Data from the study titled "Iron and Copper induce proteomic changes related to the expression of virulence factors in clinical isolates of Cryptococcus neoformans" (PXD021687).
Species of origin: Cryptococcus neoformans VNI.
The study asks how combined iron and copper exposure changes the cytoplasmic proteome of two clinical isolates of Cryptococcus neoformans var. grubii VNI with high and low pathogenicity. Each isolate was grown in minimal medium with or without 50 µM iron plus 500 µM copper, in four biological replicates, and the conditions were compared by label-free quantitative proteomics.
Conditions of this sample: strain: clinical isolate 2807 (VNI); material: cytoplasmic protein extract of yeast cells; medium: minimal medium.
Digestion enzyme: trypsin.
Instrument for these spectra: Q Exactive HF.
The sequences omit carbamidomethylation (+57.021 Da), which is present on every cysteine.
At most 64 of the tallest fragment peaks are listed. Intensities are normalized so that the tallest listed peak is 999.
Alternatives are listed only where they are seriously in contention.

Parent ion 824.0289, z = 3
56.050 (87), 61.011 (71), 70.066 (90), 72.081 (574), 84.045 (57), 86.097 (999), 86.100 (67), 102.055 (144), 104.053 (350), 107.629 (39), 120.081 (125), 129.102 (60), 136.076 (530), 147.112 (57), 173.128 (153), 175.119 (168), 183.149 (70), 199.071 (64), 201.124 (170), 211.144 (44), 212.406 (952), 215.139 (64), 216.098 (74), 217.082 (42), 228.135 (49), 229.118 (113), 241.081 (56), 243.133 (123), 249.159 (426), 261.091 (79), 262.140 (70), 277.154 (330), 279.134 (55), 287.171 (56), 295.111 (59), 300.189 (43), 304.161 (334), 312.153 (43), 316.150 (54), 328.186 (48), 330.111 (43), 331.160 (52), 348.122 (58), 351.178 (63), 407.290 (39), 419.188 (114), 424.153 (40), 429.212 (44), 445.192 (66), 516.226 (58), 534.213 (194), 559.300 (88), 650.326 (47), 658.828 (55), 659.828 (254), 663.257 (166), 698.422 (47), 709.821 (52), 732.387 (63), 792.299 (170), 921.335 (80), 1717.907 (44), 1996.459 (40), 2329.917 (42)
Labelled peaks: 175.119 = y1 +R; 304.161 = y2 +E; 419.188 = y3 +D; 534.213 = y4 +D; 663.257 = y5 +E; 792.299 = y6 +E; 921.335 = y7 +E; 277.154 = b2 +YI; 709.821 = b13-H2O^2; 249.159 = a2; 173.128 = SL-CO internal; 199.071 = ES-H2O internal; 201.124 = SL internal; 215.139 = LE-CO internal; 217.082 = ES internal; 243.133 = LE internal; 261.091 = ME internal; 295.111 = YM internal; 330.111 = MES-H2O internal; 348.122 = MES internal; 351.178 = VGGH internal; 424.153 = EYM internal; 72.081 = imm(V); 84.045 = imm(E-H2O); 86.097 = imm(L/I); 102.055 = imm(E); 104.053 = imm(M); 136.076 = imm(Y)
Potential peptides:
- YIVGGHVAEYMESLEEEDDER (high)
Molecular formula: C105H156N26O41S
Calculated mass: 2469.0642 Da
Mass error: +0.3 ppm
Bond coverage: 8 of 20
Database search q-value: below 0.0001
Source protein: Large subunit ribosomal protein L5e (CNAG_02928, J9VMD3)
Location: 199-219
Taxon: Cryptococcus neoformans
Precursor neutral mass: 2469.065 Da
Residues whose order the peaks leave open: Y1-I2, V3-L14